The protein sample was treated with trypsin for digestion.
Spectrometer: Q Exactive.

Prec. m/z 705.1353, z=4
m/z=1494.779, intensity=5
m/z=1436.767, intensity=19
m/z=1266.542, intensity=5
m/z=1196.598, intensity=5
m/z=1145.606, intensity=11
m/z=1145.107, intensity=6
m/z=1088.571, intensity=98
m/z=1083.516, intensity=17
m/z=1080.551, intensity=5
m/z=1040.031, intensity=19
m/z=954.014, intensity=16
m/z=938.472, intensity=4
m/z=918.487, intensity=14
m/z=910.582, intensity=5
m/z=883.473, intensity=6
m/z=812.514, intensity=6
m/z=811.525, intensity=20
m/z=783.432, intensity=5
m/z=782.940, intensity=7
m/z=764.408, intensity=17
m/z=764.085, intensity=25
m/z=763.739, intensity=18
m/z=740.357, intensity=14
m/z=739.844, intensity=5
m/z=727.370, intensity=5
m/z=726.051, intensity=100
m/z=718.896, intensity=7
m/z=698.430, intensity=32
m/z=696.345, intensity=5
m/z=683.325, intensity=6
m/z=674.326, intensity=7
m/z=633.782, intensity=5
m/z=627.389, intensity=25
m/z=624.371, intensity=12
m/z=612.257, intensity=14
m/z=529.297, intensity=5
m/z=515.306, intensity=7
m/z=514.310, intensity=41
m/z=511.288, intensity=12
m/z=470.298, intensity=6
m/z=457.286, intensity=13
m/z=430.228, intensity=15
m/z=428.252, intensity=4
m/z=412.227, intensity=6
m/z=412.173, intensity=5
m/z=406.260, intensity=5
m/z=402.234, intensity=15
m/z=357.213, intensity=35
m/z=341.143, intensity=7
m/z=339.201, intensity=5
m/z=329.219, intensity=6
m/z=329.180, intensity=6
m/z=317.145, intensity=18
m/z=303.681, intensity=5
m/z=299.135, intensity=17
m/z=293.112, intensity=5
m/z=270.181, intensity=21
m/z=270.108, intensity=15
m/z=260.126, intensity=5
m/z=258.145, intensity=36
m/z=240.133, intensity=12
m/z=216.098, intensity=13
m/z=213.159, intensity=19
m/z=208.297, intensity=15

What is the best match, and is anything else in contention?
TASGIVIPD(cam)AAAEKPDQGEVLAIGPGKR [0.85]

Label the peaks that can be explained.
726.05,y(21)^3+
1088.57,y(21)^2+
514.31,y(5)
258.15,internal EK
357.21,internal SGIV
698.43,y(7)
627.39,y(6)
270.18,internal GIV
811.53,y(8)
213.16,internal IV
1436.77,y(14)
1040.03,y(20)^2+
763.74,y(22)^3+
317.15,b(4)
299.14,b(4)-H2O
954.01,y(19)^2+
402.23,a(5)
430.23,b(5)
270.11,internal PD(cam)
612.26,internal PD(cam)AAAE
918.49,y(18)^2+
457.29,y(4)
216.10,internal ASG
240.13,internal EK-H2O
624.37,b(7)-H2O
511.29,b(6)-H2O
1145.61,y(22)^2+ iso1
782.94,y(15)^2+
341.14,internal PD(cam)A
718.90,y(14)^2+
1145.11,y(22)^2+
412.23,b(5)-H2O
329.18,internal AEK
910.58,y(9)
529.30,b(6)
339.20,internal AIGP
406.26,y(8)^2+
260.13,b(3)